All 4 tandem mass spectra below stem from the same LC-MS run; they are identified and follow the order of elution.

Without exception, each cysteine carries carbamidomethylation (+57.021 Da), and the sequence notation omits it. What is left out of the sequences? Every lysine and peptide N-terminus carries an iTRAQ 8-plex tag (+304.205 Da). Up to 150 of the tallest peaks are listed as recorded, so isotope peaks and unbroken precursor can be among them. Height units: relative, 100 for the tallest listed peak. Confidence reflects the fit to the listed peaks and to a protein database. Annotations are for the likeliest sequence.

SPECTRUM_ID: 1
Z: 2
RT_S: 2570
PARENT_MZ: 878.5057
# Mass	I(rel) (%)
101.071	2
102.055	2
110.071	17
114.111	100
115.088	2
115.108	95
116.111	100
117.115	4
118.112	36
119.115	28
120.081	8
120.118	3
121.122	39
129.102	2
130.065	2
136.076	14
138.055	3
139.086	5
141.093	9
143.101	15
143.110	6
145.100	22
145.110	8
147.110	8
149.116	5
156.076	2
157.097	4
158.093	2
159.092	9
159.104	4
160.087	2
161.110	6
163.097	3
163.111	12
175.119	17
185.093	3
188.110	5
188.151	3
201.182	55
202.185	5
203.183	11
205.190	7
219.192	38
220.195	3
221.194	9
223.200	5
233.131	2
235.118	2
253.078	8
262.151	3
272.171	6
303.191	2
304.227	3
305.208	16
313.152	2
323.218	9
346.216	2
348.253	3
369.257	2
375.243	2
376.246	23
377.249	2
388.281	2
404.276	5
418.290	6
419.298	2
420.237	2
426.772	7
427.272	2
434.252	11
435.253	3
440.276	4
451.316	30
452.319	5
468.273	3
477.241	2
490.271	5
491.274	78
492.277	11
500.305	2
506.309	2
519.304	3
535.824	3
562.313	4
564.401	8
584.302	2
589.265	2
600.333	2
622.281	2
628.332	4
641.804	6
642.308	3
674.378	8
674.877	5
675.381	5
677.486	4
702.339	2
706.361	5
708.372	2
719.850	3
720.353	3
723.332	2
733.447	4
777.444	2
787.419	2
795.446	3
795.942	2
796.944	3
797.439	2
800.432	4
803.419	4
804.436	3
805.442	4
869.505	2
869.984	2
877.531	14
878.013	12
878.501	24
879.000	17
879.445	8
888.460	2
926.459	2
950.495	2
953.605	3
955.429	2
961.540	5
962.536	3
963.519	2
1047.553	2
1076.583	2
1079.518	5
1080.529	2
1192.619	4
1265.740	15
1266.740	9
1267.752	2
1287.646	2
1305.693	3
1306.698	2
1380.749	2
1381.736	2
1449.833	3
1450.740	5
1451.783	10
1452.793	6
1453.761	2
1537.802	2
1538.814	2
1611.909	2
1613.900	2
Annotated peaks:
* 101.071 = immonium Q
* 102.055 = immonium E
* 114.111 = tag reporter
* 115.108 = tag reporter
* 116.111 = tag reporter
* 117.115 = tag reporter
* 118.112 = tag reporter
* 119.115 = tag reporter
* 120.118 = tag reporter
* 121.122 = tag reporter
* 313.152 = int PSQ
* 348.253 = a1
* 376.246 = b1
* 377.249 = b1 13C
* 451.316 = y1
* 452.319 = y1 13C
* 491.274 = b2
* 492.277 = b2 13C
* 564.401 = y2
* 589.265 = int PSQFE
* 677.486 = y3
* 803.419 = b5
* 869.505 = precursor-H2O²⁺
* 869.984 = precursor-NH3²⁺
* 878.501 = precursor²⁺
* 879.000 = precursor²⁺ 13C
* 950.495 = b6
* 953.605 = y5
* 1079.518 = b7
* 1080.529 = b7 13C
* 1192.619 = b8
* 1265.740 = y8
* 1266.740 = y8 13C
* 1267.752 = y8 13C2
* 1305.693 = b9
* 1306.698 = b9 13C
* 1380.749 = y9
Proposed peptides: {"ADPSQFELLK": "high"}
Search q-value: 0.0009 | Source protein: non-specific serine/threonine protein kinase (C7M84_006604, A0A423TEM9) | Location: 59-68 | Measured neutral mass: 1754.997 Da

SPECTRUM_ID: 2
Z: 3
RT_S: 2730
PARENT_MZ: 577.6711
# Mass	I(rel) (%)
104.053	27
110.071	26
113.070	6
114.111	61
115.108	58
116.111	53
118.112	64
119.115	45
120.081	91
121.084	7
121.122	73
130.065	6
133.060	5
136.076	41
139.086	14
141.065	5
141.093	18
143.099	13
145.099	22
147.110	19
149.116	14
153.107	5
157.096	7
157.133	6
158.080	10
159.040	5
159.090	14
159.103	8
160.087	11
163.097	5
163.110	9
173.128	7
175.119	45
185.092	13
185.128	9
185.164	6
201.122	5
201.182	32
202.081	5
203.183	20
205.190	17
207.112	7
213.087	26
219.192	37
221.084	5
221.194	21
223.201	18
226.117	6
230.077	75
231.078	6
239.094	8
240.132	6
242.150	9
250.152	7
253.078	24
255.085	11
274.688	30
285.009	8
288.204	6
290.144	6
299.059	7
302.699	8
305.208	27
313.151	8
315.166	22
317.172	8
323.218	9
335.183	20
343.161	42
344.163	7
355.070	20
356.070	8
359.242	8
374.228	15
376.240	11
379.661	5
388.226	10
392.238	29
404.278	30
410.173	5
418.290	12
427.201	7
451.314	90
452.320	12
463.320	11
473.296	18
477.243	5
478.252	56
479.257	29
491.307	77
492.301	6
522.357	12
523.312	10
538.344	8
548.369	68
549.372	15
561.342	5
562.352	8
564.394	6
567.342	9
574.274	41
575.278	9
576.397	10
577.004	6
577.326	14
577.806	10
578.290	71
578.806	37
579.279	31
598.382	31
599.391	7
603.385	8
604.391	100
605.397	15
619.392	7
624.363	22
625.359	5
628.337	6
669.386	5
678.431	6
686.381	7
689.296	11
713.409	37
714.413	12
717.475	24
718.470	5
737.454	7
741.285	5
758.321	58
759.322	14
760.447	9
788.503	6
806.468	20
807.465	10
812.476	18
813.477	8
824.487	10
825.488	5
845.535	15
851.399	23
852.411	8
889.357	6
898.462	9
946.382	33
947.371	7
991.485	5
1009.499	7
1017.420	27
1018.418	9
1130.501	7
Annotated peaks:
* 114.111 = tag reporter
* 115.108 = tag reporter
* 116.111 = tag reporter
* 118.112 = tag reporter
* 119.115 = tag reporter
* 121.122 = tag reporter
* 136.076 = immonium Y
* 274.688 = y2²⁺
* 305.208 = cleaved tag
* 404.278 = b1
* 451.314 = y1
* 452.320 = y1 13C
* 548.369 = y2
* 549.372 = y2 13C
* 567.342 = b2
* 624.363 = b3
* 760.447 = y4
* 806.468 = b5-H2O
* 807.465 = b5-H2O 13C
Proposed peptides: {"VYGISFPDPK": "high"}
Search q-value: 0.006 | Source protein: threonine--tRNA ligase (C7M84_018032, A0A3R7QDG2) | Location: 275-284 | Measured neutral mass: 1729.991 Da

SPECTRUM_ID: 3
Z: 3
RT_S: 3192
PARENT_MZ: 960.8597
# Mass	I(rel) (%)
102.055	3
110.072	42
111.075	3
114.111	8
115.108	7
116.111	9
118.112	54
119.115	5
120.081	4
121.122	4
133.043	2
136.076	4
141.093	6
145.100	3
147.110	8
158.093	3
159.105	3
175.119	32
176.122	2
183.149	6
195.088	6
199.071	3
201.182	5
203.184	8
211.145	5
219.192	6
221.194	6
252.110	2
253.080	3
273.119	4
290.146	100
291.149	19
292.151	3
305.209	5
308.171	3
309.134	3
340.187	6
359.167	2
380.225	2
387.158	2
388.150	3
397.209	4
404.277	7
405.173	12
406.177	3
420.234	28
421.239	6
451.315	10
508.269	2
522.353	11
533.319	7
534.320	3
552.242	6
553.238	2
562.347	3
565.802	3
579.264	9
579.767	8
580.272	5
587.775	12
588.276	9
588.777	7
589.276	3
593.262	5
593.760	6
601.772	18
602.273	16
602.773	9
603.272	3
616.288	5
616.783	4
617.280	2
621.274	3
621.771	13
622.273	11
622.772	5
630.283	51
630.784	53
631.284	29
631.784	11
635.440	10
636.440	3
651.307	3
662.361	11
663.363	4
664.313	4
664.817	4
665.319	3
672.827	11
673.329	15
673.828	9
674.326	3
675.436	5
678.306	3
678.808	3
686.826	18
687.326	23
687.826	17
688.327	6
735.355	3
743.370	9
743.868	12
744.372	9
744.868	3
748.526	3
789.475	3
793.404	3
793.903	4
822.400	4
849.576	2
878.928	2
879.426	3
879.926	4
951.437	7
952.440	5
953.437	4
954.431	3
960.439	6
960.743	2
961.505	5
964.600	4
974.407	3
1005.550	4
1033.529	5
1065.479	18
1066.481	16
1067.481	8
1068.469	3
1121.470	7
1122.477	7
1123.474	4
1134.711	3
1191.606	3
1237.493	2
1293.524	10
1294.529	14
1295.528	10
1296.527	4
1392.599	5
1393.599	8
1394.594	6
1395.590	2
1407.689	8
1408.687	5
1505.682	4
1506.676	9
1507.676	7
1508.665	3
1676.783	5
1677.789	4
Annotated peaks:
* 102.055 = immonium E
* 114.111 = tag reporter
* 115.108 = tag reporter
* 116.111 = tag reporter
* 118.112 = tag reporter
* 119.115 = tag reporter
* 121.122 = tag reporter
* 404.277 = b1
* 451.315 = y1
* 522.353 = y2
* 562.347 = b3
* 635.440 = y3
* 636.440 = y3 13C
* 675.436 = b4
* 748.526 = y4
* 789.475 = b5
* 849.576 = y5
* 964.600 = y6
* 1005.550 = b7
* 1134.711 = y8
* 1191.606 = b9
* 1407.689 = b11
* 1408.687 = b11 13C
Proposed peptides: {"VSAINSEGESEPLEGLDTIIAK": "fairly high"}
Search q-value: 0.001 | Source protein: Projectin (C7M84_009914, A0A423T5F8) | Location: 711-732 | Measured neutral mass: 2879.557 Da

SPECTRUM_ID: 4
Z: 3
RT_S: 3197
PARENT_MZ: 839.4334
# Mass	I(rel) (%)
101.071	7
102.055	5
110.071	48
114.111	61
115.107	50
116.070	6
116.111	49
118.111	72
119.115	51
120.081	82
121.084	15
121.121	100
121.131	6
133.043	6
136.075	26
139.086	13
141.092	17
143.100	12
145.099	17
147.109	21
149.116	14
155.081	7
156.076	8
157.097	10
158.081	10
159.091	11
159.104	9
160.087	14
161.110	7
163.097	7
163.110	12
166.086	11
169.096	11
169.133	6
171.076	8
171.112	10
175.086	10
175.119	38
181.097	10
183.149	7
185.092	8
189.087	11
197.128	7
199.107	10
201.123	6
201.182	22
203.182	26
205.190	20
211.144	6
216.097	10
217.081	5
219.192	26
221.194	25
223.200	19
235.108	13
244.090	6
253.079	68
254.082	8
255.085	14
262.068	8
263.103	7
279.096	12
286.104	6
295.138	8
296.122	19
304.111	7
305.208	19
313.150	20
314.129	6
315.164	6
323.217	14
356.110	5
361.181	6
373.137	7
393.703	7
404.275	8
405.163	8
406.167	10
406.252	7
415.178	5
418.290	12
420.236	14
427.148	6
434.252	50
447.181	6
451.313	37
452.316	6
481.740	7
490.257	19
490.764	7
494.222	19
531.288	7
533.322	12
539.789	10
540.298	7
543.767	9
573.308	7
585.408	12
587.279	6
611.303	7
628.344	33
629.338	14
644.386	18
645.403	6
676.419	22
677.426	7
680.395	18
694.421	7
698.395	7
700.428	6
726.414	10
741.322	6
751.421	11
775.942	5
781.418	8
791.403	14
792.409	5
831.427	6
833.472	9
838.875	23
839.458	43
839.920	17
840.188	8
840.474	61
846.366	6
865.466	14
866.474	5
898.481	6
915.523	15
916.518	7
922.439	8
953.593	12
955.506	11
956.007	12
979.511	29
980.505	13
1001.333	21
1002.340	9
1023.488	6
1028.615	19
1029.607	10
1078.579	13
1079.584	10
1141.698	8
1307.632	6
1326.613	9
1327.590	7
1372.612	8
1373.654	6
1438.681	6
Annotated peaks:
* 114.111 = tag reporter
* 115.107 = tag reporter
* 116.111 = tag reporter
* 118.111 = tag reporter
* 119.115 = tag reporter
* 121.121 = tag reporter
* 136.075 = immonium Y
* 175.119 = y1
* 181.097 = y3²⁺
* 361.181 = y3
* 420.236 = b1
* 531.288 = y5
* 533.322 = b2
* 611.303 = y6-NH3
* 628.344 = y6
* 680.395 = b3
* 751.421 = b4
* 791.403 = y7
* 792.409 = y7 13C
* 865.466 = b5
* 866.474 = b5 13C
* 922.439 = y8
* 979.511 = b6
* 1023.488 = y9
* 1078.579 = b7
* 1079.584 = b7 13C
* 1438.681 = y14
Proposed peptides: {"DLFANNVLSGGTTMYPGIADR": "high"}
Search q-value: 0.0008 | Measured neutral mass: 2515.278 Da

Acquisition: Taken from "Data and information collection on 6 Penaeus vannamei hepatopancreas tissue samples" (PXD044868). Organism: Penaeus vannamei. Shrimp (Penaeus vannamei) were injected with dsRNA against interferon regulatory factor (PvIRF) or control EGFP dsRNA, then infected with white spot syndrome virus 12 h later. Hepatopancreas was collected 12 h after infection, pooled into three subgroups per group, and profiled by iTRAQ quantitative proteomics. Sample conditions: material: hepatopancreas; treatment: white spot syndrome virus infection; time: 12 h post infection. Proteolytic enzyme: trypsin. Mass spectrometer: Q Exactive HF.